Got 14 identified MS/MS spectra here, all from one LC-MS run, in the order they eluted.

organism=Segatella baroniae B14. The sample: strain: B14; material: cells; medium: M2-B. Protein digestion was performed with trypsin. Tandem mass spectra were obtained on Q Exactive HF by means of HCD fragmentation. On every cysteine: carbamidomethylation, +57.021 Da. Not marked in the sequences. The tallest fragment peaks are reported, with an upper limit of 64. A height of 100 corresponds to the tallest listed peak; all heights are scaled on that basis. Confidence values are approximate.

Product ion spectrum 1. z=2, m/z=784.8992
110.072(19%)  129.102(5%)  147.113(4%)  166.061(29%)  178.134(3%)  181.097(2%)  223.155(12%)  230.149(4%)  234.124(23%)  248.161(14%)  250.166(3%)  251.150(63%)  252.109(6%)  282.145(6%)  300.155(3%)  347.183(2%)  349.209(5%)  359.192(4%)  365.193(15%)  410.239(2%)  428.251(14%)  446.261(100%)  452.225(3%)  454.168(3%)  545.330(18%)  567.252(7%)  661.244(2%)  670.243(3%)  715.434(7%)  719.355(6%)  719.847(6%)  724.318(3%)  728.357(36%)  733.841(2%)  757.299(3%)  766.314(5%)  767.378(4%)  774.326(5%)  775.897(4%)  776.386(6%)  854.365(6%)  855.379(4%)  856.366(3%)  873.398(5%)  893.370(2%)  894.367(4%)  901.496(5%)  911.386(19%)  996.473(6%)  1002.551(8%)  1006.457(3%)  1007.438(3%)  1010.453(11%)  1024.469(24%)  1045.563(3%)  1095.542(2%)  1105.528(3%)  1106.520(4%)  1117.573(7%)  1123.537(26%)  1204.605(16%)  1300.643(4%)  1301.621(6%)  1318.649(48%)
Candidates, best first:
  IHNSDTDAGIVPTTK 0.99
Molecular formula: C66H109N19O25 | Precursor error: -0.2 ppm
Interpreted peaks: y4 = 446.26; b2 = 251.15; y13 = 1318.65; y14++ = 728.36; b11 = 1123.54; b10 = 1024.47; b9 = 911.39; Imm-H = 110.07; y5 = 545.33; y12 = 1204.61; b3 = 365.19; y4-H2O = 428.25; y2 = 248.16; a2 = 223.16; y10 = 1002.55; y7 = 715.43; b5 = 567.25; y11 = 1117.57; b8 = 854.37; precursor-NH3++ = 776.39; int HN = 252.11; y14-NH3++ = 719.85; int PTT-H2O = 282.15; a10 = 996.47; y14-H2O++ = 719.36; y13-NH3 = 1301.62; y3 = 349.21; y1-H2O = 129.10; y9 = 901.50; y1 = 147.11; y2-H2O = 230.15; precursor-H2O++ = 775.90; b11-NH3 = 1106.52; b9-NH3 = 894.37; y13-H2O = 1300.64; b4 = 452.23; b11-H2O = 1105.53; b10-NH3 = 1007.44; int PTT = 300.16; int HNSD = 454.17; b10-H2O = 1006.46; a11 = 1095.54; b9-H2O = 893.37; b3-H2O = 347.18

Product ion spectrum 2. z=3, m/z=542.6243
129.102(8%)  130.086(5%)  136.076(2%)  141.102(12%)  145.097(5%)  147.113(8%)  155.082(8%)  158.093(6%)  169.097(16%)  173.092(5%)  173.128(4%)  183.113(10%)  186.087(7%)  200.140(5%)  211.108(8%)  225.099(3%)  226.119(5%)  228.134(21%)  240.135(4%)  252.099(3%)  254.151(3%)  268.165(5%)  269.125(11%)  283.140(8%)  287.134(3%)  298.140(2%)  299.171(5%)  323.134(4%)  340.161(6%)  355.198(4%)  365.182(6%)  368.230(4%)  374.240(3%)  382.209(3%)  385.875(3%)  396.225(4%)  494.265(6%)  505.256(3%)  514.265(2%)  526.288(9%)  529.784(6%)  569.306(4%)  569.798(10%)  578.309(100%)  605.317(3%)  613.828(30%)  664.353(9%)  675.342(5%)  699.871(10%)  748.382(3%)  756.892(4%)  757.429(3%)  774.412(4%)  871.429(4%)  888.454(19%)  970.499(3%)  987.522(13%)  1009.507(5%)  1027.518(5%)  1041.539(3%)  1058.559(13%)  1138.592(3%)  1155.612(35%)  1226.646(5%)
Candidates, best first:
  INATAPAVNVRENEK 0.99
Molecular formula: C68H116N22O24 | Precursor error: -1.4 ppm
Interpreted peaks: y10++ = 578.31; y10 = 1155.61; y11++ = 613.83; b2 = 228.13; y7 = 888.45; int AP = 169.10; y8 = 987.52; y9 = 1058.56; int AP-CO = 141.10; int NAT-H2O = 269.13; y10-NH3++ = 569.80; y13++ = 699.87; y12++ = 664.35; int AT-H2O = 155.08; y1-H2O = 129.10; y1 = 147.11; b2-NH3 = 211.11; int NA = 186.09; y8++ = 494.27; y9++ = 529.78; int NA-CO = 158.09; y11 = 1226.65; y1-NH3 = 130.09; a2 = 200.14; b3 = 299.17; int AT = 173.09; int AT-CO = 145.10; int PAV = 268.17; y5 = 675.34; y10-H2O++ = 569.31; y14++ = 756.89; y6 = 774.41; int APA = 240.14; y7-NH3 = 871.43; b4-H2O = 382.21; y14-NH3++ = 748.38; y10-NH3 = 1138.59; int NAT = 287.13; y8-NH3 = 970.50; y11-NH3++ = 605.32; y9-NH3 = 1041.54

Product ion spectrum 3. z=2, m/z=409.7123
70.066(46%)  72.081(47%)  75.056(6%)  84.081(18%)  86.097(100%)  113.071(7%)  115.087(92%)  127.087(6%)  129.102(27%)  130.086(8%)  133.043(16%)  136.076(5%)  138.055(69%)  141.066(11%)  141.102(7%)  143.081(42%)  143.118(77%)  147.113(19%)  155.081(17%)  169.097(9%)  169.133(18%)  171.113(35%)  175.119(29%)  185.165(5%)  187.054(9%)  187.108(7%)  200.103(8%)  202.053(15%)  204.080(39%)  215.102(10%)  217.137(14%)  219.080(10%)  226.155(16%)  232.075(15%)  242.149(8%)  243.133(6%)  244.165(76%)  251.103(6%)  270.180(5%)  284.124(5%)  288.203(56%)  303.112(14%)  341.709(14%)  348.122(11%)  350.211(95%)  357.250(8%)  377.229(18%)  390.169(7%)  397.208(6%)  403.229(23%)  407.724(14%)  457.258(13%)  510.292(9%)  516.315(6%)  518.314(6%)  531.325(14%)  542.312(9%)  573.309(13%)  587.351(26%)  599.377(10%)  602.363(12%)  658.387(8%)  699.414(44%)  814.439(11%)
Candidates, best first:
  CAAIDLR 0.99
Molecular formula: C33H59N11O11S | Precursor error: -1.9 ppm
Interpreted peaks: Imm-L/I = 86.10; y2 = 288.20; a2 = 204.08; y1 = 175.12; y5 = 587.35; y3 = 403.23; a1 = 133.04; b2 = 232.08; b3 = 303.11; y6 = 658.39; y4 = 516.32
Looks chimeric with: AAGIVDPAKVER/3 at m/z 409.23, with b2 = 143.08; b3 = 200.10; y4 = 531.33; y5 = 602.36; y6 = 699.41; y7 = 814.44

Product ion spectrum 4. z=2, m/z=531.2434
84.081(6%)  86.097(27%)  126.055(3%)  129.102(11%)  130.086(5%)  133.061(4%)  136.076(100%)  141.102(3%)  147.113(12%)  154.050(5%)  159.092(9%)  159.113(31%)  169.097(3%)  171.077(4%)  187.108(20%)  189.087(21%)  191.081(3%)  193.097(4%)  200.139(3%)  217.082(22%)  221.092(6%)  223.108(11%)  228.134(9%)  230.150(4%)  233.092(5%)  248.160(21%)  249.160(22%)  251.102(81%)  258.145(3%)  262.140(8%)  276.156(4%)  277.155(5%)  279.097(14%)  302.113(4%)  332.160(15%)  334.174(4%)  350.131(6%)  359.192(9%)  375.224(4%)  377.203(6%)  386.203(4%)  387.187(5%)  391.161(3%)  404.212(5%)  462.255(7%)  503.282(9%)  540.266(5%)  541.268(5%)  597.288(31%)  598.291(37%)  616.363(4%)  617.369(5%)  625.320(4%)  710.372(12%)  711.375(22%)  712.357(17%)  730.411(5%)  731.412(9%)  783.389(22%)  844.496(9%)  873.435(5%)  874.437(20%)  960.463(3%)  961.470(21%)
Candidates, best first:
  DYASYSLDK 0.99
Molecular formula: C47H68N10O18 | Precursor error: +0.9 ppm
Interpreted peaks: Imm-Y = 136.08; a2 = 251.10; Imm-L/I = 86.10; y7 = 783.39; y6 = 712.36; b2 = 279.10; y1 = 147.11; y1-H2O = 129.10; y2 = 262.14; y4 = 462.26; Imm-K-NH3 = 84.08; b3 = 350.13; y1-NH3 = 130.09; y3 = 375.22; y5 = 625.32
Looks chimeric with: VSYIGYETK/2 at m/z 530.27, with b2 = 187.11; y2 = 248.16; y3 = 377.20; y4 = 540.27; y5 = 597.29; y6 = 710.37; y7 = 873.44; y8 = 960.46

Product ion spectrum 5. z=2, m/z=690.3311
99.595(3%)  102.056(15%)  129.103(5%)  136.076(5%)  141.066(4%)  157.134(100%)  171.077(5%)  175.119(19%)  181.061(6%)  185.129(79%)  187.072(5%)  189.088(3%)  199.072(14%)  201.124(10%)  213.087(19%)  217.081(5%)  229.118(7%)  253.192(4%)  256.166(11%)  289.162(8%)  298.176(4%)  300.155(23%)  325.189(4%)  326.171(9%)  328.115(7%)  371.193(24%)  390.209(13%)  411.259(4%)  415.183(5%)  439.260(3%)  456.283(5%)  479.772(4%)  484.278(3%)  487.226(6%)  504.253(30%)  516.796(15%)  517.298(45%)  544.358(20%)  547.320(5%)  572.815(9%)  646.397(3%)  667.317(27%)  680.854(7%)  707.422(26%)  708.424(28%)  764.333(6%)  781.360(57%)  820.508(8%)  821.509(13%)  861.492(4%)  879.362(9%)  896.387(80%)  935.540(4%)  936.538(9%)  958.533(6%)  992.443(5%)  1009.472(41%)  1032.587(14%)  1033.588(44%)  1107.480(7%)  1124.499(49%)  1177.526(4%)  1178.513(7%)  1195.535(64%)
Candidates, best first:
  ALADLDNYNTNR 0.99
Molecular formula: C57H90N18O22 | Precursor error: -0.0 ppm
Interpreted peaks: a2 = 157.13; y7 = 896.39; b2 = 185.13; y10 = 1195.54; y6 = 781.36; y9 = 1124.50; y8 = 1009.47; y4 = 504.25; y5 = 667.32; b4 = 371.19; int LAD = 300.16; y1 = 175.12; y3 = 390.21; b3 = 256.17; int DL-CO = 201.12; y7-NH3 = 879.36; y2 = 289.16; y9-NH3 = 1107.48; y10-NH3 = 1178.51; int DL = 229.12; y4-NH3 = 487.23; y6-NH3 = 764.33; Imm-Y = 136.08; int AD = 187.07; a5 = 456.28; int ADLD = 415.18; y8-NH3 = 992.44; y10-H2O = 1177.53; b5 = 484.28
Looks chimeric with: ESEPDIYGAIKR/2 at m/z 689.36, with b2 = 217.08; y5 = 544.36; y6 = 707.42; y7 = 820.51; y9 = 1032.59

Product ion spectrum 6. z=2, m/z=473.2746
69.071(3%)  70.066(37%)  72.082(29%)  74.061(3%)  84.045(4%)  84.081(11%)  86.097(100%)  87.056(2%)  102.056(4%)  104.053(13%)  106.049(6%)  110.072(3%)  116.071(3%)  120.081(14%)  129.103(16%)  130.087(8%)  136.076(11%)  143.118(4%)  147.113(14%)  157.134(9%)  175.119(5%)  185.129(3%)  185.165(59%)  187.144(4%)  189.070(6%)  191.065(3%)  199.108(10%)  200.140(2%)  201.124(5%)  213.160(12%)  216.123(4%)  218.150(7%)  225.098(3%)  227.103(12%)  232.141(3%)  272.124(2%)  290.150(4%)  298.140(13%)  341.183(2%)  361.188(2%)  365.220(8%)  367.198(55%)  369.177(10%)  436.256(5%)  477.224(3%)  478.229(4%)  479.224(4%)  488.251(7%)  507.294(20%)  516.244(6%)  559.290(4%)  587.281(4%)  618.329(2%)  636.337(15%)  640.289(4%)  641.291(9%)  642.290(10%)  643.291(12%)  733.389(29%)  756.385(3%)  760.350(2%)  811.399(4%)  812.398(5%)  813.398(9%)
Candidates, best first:
  VIPEAAFAK 0.99
Molecular formula: C45H72N10O12 | Precursor error: +1.6 ppm
Interpreted peaks: Imm-L/I = 86.10; a2 = 185.17; y7++ = 367.20; Imm-P = 70.07; Imm-V = 72.08; y7 = 733.39; y5 = 507.29; y1-H2O = 129.10; y6 = 636.34; y1 = 147.11; Imm-F = 120.08; int PEA = 298.14; int PE = 227.10; b2 = 213.16; Imm-K-NH3 = 84.08; int PE-CO = 199.11; int PEAA = 369.18; y3 = 365.22; y1-NH3 = 130.09; y2 = 218.15; int PEAAF = 516.24; y4 = 436.26; y2-NH3 = 201.12; int PEAAFA = 587.28; Imm-E = 102.06; int AAF = 290.15; Imm-E-H2O = 84.05; y6-H2O = 618.33; int EAA = 272.12; int AAFA = 361.19; y2-H2O = 200.14

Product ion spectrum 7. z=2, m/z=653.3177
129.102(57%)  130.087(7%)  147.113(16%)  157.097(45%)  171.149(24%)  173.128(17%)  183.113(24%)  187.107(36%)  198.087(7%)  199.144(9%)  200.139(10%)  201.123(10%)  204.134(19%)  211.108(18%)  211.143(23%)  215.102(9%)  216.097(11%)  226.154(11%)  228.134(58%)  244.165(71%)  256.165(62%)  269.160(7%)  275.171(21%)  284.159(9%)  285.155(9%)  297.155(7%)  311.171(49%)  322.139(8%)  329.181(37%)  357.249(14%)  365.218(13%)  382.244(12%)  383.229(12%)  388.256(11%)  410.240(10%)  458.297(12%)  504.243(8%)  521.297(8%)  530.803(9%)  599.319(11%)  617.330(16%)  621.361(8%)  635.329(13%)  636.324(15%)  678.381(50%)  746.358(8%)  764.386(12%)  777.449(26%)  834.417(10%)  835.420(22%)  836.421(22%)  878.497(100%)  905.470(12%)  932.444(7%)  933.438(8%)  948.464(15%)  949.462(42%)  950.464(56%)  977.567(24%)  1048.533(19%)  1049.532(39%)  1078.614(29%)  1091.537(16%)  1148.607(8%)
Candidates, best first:
  DVGESWEISGVK 0.90
Molecular formula: C57H88N14O21 | Precursor error: -3.1 ppm
Interpreted peaks: y1-H2O = 129.10; a2 = 187.11; y1 = 147.11; y10 = 1091.54; y8 = 905.47; b2 = 215.10; y1-NH3 = 130.09
Looks chimeric with: LNTVTVGYTLPK/2 at m/z 653.38, with b2 = 228.13; y2 = 244.17; b3 = 329.18; y3 = 357.25; y4 = 458.30; y5 = 621.36; y6 = 678.38; y7 = 777.45; y8 = 878.50; y9 = 977.57; y10 = 1078.61

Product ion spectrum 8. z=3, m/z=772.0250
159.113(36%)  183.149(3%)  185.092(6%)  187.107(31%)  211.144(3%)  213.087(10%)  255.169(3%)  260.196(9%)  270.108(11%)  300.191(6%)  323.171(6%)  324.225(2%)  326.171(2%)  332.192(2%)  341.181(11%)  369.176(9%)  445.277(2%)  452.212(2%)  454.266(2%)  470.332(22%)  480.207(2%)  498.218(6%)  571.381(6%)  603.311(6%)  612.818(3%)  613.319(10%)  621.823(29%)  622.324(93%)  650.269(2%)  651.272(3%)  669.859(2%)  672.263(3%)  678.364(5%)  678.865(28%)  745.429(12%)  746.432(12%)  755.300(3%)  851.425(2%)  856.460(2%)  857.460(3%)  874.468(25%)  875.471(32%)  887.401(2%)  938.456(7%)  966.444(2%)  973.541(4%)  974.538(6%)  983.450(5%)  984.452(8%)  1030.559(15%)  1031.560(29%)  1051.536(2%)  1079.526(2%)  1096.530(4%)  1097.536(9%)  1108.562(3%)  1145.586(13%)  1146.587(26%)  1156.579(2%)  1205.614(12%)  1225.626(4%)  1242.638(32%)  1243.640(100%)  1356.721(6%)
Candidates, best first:
  ENMEAFNATTPGISNYEIGQK 0.90
Molecular formula: C99H152N26O36S | Precursor error: -2.2 ppm
Interpreted peaks: y11 = 1205.61; y8 = 938.46; y11++ = 603.31; y10 = 1108.56; y4 = 445.28; y3 = 332.19; y9 = 1051.54; y7 = 851.43

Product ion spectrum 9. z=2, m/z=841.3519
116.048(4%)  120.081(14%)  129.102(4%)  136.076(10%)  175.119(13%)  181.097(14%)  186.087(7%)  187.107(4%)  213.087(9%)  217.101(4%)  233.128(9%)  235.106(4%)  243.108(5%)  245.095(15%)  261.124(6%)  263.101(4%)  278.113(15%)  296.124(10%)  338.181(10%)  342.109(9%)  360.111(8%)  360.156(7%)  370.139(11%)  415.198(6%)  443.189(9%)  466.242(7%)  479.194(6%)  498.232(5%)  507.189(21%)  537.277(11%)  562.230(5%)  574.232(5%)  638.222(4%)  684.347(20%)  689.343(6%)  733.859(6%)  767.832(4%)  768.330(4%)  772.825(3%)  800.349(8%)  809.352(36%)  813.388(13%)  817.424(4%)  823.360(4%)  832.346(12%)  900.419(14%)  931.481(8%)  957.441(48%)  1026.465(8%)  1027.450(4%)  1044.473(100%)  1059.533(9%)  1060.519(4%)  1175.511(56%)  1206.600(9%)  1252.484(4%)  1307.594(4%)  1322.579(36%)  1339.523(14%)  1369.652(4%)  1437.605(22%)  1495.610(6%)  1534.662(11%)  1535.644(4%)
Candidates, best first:
  M(ox)PDFMSGSEFAQYR 0.99
Molecular formula: C73H104N18O24S2 | Precursor error: -1.2 ppm
Interpreted peaks: y9 = 1044.47; y10 = 1175.51; y8 = 957.44; precursor-CH4SO++ = 809.35; y11 = 1322.58; y12 = 1437.61; b4 = 507.19; y5 = 684.35; b2 = 245.10; Imm-F = 120.08; y7 = 900.42; b2-CH4SO = 181.10; y1 = 175.12; y6 = 813.39; precursor-H2O++ = 832.35; y4 = 537.28; y13 = 1534.66; y2 = 338.18; b3-CH4SO = 296.12; Imm-Y = 136.08; b4-CH4SO = 443.19; int PD = 213.09; b3-H2O = 342.11; y9-H2O = 1026.47; y3 = 466.24; int PDF = 360.16; a4 = 479.19; b5-CH4SO = 574.23; a2 = 217.10; int DF-CO = 235.11; y13++ isotope = 768.33; y9-NH3 = 1027.45; y13++ = 767.83; int DF = 263.10

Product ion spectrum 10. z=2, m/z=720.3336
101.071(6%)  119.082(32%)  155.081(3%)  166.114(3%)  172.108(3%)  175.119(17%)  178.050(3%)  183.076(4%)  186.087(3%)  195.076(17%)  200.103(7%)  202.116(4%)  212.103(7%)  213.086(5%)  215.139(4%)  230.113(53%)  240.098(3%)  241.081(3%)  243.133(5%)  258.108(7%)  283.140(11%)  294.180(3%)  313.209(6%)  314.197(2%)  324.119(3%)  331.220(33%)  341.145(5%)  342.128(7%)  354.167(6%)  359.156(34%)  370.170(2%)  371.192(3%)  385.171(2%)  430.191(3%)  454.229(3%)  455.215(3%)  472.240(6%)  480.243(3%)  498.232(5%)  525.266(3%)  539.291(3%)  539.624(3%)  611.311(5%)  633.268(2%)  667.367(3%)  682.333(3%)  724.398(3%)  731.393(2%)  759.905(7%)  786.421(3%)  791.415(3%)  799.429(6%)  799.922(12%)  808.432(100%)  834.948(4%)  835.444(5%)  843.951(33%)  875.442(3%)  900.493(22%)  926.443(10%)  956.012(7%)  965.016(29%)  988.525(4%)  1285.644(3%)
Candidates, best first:
  AQENAPFAMADFK 0.90
Molecular formula: C64H94N16O20S | Precursor error: -1.7 ppm
Interpreted peaks: y8 = 926.44; b2 = 200.10; Imm-Q = 101.07; b2-NH3 = 183.08; y4 = 480.24; y2 = 294.18; a2 = 172.11; y8-NH3++ = 455.22

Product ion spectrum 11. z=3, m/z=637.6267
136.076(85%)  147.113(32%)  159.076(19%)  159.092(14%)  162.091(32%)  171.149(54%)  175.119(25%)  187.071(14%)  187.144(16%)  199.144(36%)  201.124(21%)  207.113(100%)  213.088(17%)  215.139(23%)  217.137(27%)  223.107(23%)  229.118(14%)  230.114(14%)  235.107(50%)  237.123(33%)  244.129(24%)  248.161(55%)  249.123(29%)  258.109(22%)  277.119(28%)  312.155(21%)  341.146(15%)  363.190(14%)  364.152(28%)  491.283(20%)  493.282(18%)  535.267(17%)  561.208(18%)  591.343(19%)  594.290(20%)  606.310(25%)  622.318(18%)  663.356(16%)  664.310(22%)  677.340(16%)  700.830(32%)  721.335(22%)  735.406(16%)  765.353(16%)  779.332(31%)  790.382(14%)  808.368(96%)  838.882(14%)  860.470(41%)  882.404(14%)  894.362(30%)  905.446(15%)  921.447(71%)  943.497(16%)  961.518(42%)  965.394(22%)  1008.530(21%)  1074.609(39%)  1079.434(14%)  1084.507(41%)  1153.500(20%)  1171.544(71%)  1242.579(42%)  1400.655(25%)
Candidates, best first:
  FSFESAASYLSDDKDTK 0.99
Molecular formula: C84H123N19O32 | Precursor error: +0.1 ppm
Interpreted peaks: a2 = 207.11; y7 = 808.37; Imm-Y = 136.08; y8 = 921.45; y10 = 1171.54; y2 = 248.16; b2 = 235.11; y11 = 1242.58; y9 = 1084.51; y13++ = 700.83; y1 = 147.11; int FE-CO = 249.12; int SFE = 364.15; int FE = 277.12; y5 = 606.31; y13 = 1400.66; int DK = 244.13; y6 = 721.34; int LS = 201.12; y4 = 491.28; int SA = 159.08; y14++ = 765.35; y3 = 363.19; y16++ = 882.40; y15++ = 838.88; int SAA = 230.11

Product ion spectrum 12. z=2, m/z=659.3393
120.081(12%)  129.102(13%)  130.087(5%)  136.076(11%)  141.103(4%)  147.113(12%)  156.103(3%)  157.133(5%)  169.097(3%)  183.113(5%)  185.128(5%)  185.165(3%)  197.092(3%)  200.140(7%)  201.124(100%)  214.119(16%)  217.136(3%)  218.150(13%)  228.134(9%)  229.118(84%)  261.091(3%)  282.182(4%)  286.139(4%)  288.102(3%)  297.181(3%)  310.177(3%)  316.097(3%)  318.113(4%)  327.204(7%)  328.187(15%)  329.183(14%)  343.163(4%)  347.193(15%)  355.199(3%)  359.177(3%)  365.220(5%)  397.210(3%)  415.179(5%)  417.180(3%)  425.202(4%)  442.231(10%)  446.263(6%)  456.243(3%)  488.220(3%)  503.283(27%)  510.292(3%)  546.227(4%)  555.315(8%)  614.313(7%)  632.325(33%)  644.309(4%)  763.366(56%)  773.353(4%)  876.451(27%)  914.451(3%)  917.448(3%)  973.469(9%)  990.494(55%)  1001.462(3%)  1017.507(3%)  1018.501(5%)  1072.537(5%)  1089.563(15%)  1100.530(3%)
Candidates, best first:
  DLVNLMEGVEAK 0.99
Molecular formula: C56H96N14O20S | Precursor error: -0.4 ppm
Interpreted peaks: a2 = 201.12; b2 = 229.12; y7 = 763.37; y9 = 990.49; y6 = 632.33; y5 = 503.28; y8 = 876.45; int VN = 214.12; b3 = 328.19; y10 = 1089.56; y3 = 347.19; y3-H2O = 329.18; y2 = 218.15; y1-H2O = 129.10; y1 = 147.11; b4 = 442.23; y9-NH3 = 973.47; int NL = 228.13; b5 = 555.32; y6-H2O = 614.31; y2-H2O = 200.14; int LVN = 327.20; y4 = 446.26; y1-NH3 = 130.09; y10-NH3 = 1072.54; int EGV = 286.14; b4-NH3 = 425.20; int MEG = 318.11; b3-H2O = 310.18; b10 = 1100.53; int ME = 261.09; int NLME = 488.22; int NLM = 359.18; int MEGV = 417.18

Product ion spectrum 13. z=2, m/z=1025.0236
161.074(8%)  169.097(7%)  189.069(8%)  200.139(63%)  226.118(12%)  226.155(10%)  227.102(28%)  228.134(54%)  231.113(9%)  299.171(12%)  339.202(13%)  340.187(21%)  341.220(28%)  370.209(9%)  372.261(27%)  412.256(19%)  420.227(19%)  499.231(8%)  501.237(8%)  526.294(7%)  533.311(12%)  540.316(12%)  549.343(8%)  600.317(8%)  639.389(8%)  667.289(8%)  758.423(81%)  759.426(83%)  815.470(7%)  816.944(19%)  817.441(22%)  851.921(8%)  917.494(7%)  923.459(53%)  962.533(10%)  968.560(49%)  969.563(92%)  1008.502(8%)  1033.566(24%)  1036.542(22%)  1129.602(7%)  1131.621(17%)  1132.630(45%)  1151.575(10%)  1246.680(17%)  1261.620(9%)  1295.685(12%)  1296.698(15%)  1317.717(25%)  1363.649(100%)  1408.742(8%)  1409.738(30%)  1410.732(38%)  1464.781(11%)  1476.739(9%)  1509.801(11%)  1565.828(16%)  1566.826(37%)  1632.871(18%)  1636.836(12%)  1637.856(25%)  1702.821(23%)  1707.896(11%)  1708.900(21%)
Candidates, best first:
  GMLDPAFANVAFNLTDPKK 0.98
Molecular formula: C93H145N23O27S | Precursor error: -3.6 ppm
Interpreted peaks: y10 = 1132.63; y3 = 372.26; y12 = 1317.72; y9 = 1033.57; y15++ isotope = 817.44; y15++ = 816.94; y15 = 1632.87; y11 = 1246.68; y13 = 1464.78; y8 = 962.53; a2 = 161.07; b2 = 189.07; y7 = 815.47
Looks chimeric with: NIIAAGVNYYPLPQICIK/2 at m/z 1024.06, with b2 = 228.13; b3 = 341.22; b4 = 412.26; y3 = 420.23; y4 = 533.31; b6 = 540.32; y6 = 758.42; y8 = 968.56; y9 = 1131.62

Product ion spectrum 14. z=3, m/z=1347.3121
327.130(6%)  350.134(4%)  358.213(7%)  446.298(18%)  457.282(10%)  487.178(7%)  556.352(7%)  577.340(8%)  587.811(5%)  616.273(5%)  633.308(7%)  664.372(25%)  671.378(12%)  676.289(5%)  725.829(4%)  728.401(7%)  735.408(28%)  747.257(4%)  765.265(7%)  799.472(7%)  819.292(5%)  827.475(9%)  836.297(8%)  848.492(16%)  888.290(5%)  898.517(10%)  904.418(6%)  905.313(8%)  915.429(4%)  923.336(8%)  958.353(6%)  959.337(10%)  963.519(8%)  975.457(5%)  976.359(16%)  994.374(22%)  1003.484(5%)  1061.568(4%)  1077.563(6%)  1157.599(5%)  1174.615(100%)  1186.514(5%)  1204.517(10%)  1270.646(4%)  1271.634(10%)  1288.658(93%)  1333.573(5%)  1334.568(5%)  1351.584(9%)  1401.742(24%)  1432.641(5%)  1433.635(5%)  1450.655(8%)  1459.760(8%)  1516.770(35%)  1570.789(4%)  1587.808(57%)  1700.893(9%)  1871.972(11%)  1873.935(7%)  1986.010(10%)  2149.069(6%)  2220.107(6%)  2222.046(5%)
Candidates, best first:
  YDAEGNDASAPLFVVDGVAYNGNIADINPNDIASMSVLK 0.99
Molecular formula: C176H271N45O62S | Precursor error: -0.3 ppm
Interpreted peaks: y11 = 1174.62; y12 = 1288.66; y15 = 1587.81; y14 = 1516.77; y7 = 735.41; y6 = 664.37; y13 = 1401.74; b10 = 994.37; y4 = 446.30; b10-H2O = 976.36; y8 = 848.49; int PLFVVD = 671.38; y18 = 1871.97; y19 = 1986.01; b12 = 1204.52; int PLFV = 457.28; y12-NH3 = 1271.63; b13 = 1351.58; y16 = 1700.89; y9 = 963.52; b14 = 1450.66; b9 = 923.34; y5 = 577.34; int PLFVV = 556.35; int PLF = 358.21; b7 = 765.27; y20 = 2149.07; y21 = 2220.11; int PND = 327.13; y10 = 1077.56; b14-NH3 = 1433.64; b13-NH3 = 1334.57; b12-H2O = 1186.51; b14-H2O = 1432.64; y11-NH3 = 1157.60; b13-H2O = 1333.57; y11++ = 587.81; b3 = 350.13; b7-H2O = 747.26; y15-NH3 = 1570.79; y12-H2O = 1270.65